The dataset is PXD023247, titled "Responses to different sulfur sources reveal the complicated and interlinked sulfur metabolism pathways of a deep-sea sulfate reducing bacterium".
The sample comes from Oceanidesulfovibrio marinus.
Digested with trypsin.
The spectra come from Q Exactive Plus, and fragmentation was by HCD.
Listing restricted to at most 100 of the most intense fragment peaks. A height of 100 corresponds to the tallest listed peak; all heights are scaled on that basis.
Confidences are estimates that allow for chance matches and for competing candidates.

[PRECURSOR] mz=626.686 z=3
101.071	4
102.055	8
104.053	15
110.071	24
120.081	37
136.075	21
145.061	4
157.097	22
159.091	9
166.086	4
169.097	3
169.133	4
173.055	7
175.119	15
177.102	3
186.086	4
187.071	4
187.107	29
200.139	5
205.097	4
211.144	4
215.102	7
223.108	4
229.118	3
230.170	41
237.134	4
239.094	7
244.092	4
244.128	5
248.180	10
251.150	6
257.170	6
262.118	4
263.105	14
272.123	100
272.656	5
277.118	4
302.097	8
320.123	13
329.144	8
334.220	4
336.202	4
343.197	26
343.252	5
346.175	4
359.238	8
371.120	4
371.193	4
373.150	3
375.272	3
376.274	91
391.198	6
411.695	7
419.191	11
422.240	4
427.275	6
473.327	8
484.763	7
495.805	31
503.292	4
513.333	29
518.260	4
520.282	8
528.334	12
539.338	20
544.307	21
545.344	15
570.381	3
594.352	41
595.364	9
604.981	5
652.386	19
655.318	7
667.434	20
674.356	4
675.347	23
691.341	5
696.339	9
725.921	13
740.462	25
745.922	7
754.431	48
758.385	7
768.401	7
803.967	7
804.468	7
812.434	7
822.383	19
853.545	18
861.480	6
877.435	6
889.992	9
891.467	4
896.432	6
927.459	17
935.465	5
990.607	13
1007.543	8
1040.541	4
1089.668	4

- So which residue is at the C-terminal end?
  That is lysine (K).

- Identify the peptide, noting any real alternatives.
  {"VGDVGFDVVHLNLHK(tmt)": 0.99}

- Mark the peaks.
  m/z 110.071: immonium H
m/z 120.081: immonium F
m/z 145.061: int GD-CO
m/z 157.097: b2
m/z 173.055: int GD
m/z 177.102: int GF-CO
m/z 187.107: int DV-CO
m/z 205.097: int GF
m/z 215.102: int DV
m/z 230.170: cleaved tag
m/z 237.134: int VH
m/z 244.128: a3
m/z 251.150: int HL
m/z 257.170: y2^2
m/z 272.123: b3
m/z 320.123: int GFD
m/z 329.144: int GDVG
m/z 336.202: int VVH
m/z 343.197: a4
m/z 371.193: b4
m/z 376.274: y1
m/z 419.191: int DVGF
m/z 427.275: y5^2
m/z 495.805: y6^2
m/z 513.333: y2
m/z 545.344: y7^2
m/z 652.386: y9^2
m/z 674.356: b13-H2O^2
m/z 725.921: y10^2
m/z 740.462: y4
m/z 745.922: y11-NH3^2
m/z 754.431: y11^2
m/z 803.967: y12^2
m/z 804.468: y12^2 iso1
m/z 853.545: y5
m/z 861.480: y13^2
m/z 889.992: y14^2
m/z 990.607: y6
m/z 1089.668: y7

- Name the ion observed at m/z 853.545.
  Ion: y5. m/z: 853.545. Corresponds to the last 5 residues (LNLHK), charge 1+.

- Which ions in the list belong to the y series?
  y1, y2, y4, y5, y6, y7, y9, y10, y11, y12, y13 and y14.

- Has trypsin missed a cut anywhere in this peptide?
  No site was missed.